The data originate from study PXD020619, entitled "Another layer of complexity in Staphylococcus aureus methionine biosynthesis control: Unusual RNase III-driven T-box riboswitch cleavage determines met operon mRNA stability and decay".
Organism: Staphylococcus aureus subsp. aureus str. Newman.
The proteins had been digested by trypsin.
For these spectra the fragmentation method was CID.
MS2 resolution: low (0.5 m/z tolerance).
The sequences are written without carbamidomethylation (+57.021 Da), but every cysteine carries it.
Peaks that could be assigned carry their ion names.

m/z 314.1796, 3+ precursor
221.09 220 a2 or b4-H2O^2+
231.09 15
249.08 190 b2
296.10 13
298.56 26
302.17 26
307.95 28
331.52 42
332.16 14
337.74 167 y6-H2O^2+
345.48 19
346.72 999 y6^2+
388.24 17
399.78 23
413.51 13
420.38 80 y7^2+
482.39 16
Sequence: TFPLHTPK
Confidence: high
Mods: none | Molecular formula: C45H69N11O11 | Mass error: -0.9 ppm | Source protein: Large ribosomal subunit protein bL19 (rplS, A6QGE1) | Taxon: Staphylococcus aureus | Residues whose order the peaks leave open: P3-K8